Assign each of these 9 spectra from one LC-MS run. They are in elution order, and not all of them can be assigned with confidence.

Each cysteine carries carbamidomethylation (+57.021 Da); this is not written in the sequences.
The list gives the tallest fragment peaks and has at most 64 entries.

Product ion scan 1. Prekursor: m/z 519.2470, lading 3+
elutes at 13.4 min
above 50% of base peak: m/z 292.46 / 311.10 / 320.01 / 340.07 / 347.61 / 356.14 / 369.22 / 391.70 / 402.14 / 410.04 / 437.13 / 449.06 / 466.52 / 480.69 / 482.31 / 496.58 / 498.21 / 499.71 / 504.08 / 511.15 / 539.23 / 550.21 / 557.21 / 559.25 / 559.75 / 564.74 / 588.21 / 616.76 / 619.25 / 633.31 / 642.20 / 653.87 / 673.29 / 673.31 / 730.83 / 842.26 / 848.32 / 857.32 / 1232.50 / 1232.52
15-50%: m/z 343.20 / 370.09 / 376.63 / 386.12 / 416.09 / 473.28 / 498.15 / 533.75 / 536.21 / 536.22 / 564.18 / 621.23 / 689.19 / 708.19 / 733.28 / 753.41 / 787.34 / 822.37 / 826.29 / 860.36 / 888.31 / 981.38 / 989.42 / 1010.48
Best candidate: PLLDKEEEENPDK
Match confidence: toss-up
Fragment assignments:
533.75  b9-NH3++
559.25  y9++
616.76  y10++
673.31  y11++
860.36  y7+
1232.52  y10+

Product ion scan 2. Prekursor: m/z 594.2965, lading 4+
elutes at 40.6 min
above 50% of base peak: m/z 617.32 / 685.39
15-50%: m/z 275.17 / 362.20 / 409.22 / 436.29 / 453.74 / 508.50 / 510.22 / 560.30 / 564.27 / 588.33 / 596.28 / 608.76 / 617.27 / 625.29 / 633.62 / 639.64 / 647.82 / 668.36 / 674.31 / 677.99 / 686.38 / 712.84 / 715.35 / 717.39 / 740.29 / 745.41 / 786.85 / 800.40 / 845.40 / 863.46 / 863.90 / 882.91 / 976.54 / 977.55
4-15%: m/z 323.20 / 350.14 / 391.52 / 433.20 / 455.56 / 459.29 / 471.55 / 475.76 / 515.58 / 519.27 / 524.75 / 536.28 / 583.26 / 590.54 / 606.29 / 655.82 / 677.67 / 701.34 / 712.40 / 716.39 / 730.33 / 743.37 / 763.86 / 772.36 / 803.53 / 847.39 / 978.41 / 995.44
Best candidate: FLTPGLTHT(-h2o)MEQHVDPEALQK
Match confidence: long shot
Next best: FLT(-h2o)PGLTHTMEQHVDPEALQK (long shot); FLTPGLT(-h2o)HTMEQHVDPEALQK (long shot)
Fragment assignments, assuming the first:
409.22  int GLTH
459.29  y4+
475.76  b9++
588.33  y5+
596.28  b16+++
668.36  y6-NH3+
685.39  y6+
712.40  b7-H2O+
712.84  y12++
743.37  b20+++
800.40  y7+
845.40  b15++

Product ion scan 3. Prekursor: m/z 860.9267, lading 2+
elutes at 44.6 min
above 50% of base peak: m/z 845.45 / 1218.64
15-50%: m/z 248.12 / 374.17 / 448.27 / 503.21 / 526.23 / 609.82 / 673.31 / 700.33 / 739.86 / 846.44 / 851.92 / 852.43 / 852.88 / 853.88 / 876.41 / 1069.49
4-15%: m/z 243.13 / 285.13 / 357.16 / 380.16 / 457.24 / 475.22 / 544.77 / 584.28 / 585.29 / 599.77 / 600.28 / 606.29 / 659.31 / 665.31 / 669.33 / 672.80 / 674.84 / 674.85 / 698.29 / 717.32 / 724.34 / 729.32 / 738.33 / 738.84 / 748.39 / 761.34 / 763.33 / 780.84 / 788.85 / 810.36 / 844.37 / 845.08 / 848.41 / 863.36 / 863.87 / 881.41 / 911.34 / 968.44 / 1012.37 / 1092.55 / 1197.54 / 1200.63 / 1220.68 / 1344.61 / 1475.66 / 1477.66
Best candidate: ELMEPYIPHYTSLK
Match confidence: very likely
Intensity explained: 41%
Fragment assignments:
243.13  b2+
374.17  b3+
448.27  y4+
475.22  a4+
503.21  b4+
609.82  y10++
739.86  y12++
748.39  y6+
763.33  b6+
845.45  y7+
851.92  precursor-H2O++
852.43  precursor-NH3++
876.41  b7+
1200.63  y10-H2O+
1218.64  y10+

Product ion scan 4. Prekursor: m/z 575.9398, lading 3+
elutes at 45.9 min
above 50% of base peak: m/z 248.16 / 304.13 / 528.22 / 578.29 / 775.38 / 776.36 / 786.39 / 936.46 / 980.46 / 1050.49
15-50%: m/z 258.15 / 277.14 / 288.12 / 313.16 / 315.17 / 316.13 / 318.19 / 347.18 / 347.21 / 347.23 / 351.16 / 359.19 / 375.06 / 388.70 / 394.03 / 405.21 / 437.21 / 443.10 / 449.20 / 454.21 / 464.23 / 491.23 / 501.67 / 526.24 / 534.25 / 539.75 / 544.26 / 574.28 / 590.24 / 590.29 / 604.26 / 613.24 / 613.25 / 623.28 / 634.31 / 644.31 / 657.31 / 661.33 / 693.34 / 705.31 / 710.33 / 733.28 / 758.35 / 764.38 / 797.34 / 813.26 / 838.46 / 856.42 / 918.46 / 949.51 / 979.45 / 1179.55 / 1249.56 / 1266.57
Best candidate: AAFGLSEAGFNT(-h2o)ACVTK
Match confidence: very likely
Intensity explained: 34%
Fragment assignments:
248.16  y2+
258.15  int GLS
288.12  int SEA
347.18  b4+
347.23  y3+
405.21  int FGLS
578.29  y5+
590.29  y11++
644.31  y6-NH3+
661.33  y6+
710.33  y14-NH3++
758.35  y7-NH3+
775.38  y7+
786.39  b9-H2O+
979.45  y9+
1050.49  y10+
1179.55  y11+
1249.56  y12-NH3+
1266.57  y12+

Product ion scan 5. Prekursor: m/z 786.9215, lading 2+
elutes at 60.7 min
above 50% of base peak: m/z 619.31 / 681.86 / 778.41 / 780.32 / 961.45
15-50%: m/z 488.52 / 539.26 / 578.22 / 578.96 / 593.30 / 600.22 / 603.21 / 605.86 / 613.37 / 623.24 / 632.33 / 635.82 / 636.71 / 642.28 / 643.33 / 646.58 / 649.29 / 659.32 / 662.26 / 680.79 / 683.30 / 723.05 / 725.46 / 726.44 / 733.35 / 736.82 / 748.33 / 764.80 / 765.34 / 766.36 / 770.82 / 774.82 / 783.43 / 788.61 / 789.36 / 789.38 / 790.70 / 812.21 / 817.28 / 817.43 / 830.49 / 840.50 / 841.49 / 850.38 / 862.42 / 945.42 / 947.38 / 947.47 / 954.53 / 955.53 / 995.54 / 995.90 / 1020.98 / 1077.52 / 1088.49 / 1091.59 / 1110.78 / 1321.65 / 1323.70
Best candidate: PLVDGHNDLPQVLR
Match confidence: near certain
Intensity explained: 25%
Fragment assignments:
619.31  b6+
632.33  y11++
643.33  b12++
681.86  y12++
725.46  y6+
733.35  b7+
778.41  precursor-NH3++
840.50  y7+
954.53  y8+
955.53  y8+ 13C
1091.59  y9+

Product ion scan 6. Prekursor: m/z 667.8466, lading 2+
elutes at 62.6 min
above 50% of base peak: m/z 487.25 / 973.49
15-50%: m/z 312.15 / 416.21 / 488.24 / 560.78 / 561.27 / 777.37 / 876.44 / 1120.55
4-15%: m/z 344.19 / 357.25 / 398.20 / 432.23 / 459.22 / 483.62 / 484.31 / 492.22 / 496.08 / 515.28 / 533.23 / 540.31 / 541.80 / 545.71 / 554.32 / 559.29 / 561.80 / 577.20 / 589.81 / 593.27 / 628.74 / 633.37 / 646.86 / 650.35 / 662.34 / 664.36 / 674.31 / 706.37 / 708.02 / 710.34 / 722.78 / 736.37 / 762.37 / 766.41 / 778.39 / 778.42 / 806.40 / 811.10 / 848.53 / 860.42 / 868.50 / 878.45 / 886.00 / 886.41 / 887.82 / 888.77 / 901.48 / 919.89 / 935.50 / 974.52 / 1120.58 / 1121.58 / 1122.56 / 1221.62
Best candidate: ITFPVDFVT(-h2o)ADK
Match confidence: toss-up
Next best: ITFPVDFVTAD(-h2o)K (long shot)
Fragment assignments, assuming the first:
312.15  int PVD
398.20  y4-H2O+
416.21  y4+
459.22  int FPVD
487.25  y9++
515.28  y5+
540.31  b5-H2O+
560.78  y10++
777.37  y7+
876.44  y8+
901.48  b8-H2O+
973.49  y9+
1120.55  y10+

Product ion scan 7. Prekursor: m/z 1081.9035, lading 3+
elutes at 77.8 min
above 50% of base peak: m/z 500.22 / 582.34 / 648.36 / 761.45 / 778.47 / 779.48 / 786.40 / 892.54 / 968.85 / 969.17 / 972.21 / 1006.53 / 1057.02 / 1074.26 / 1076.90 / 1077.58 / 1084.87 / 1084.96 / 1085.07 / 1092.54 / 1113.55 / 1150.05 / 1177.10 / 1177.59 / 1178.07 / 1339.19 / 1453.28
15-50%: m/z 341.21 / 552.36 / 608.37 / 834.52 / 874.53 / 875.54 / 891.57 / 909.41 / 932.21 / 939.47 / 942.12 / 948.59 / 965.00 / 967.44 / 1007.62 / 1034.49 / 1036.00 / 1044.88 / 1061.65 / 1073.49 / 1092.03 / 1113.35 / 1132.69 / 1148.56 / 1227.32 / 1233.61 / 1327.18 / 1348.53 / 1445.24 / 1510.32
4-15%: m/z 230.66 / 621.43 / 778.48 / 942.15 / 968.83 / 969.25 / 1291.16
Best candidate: LNLPINIIGLAPLCENMPSGK(carb)ANKPGDVVR
Match confidence: long shot
Next best: LNLPINIIGLAPLCENMPSGKANK(carb)PGDVVR (long shot)
Fragment assignments, assuming the first:
341.21  b3+
648.36  b6-NH3+
761.45  b7-NH3+
778.48  b7+
874.53  b8-NH3+
891.57  b8+
948.59  b9+
1092.03  y20++
1132.69  b11+
1148.56  y21++
1177.10  y22++

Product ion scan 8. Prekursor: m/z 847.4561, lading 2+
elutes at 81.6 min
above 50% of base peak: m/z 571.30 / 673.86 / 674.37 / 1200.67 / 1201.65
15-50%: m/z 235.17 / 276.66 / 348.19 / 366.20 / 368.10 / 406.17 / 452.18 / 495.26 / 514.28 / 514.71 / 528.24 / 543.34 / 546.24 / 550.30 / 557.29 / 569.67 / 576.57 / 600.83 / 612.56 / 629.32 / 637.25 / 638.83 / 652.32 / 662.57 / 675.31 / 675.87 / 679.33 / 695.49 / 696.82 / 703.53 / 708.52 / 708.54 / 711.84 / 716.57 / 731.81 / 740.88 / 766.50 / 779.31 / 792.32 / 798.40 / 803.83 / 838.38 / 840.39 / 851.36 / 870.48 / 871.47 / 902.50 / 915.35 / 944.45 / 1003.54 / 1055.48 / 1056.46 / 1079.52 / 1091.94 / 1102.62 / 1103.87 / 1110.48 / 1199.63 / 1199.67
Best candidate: SFLFPVTPDFSVLPK
Match confidence: likely
Fragment assignments:
348.19  b3+
495.26  b4+
543.34  y5+
673.86  y12++
871.47  b8-H2O+
902.50  y8+
1003.54  y9+
1102.62  y10+
1199.67  y11+

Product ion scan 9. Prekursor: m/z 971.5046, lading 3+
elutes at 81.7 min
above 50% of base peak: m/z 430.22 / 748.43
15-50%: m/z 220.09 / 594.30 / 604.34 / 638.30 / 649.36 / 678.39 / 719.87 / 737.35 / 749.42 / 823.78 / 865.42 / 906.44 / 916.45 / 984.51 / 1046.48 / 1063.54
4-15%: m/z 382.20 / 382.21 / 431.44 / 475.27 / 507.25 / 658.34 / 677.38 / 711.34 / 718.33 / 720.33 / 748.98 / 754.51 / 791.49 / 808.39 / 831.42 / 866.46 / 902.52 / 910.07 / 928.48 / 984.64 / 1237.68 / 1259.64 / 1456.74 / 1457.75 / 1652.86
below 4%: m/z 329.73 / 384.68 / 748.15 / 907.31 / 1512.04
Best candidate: AAPAPAAVVPPTGPGMAPVPTGVFTDIPISN
Match confidence: very likely
Intensity explained: 39%
Fragment assignments:
220.09  y2+
430.22  y4+
507.25  int PPTGPG
649.36  b8+
658.34  y6+
748.43  b9+
906.44  y8+
1456.74  b17+
1457.75  b17+ 13C
1652.86  b19+

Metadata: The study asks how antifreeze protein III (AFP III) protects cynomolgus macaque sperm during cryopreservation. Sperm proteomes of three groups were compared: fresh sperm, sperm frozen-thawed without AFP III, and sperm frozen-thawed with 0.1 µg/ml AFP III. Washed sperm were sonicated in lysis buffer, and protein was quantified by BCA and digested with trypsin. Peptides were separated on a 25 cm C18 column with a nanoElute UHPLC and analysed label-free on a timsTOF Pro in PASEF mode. Experimental condition: organism: Macaca fascicularis; material: sperm. The proteins were cleaved with trypsin. Recorded on timsTOF Pro.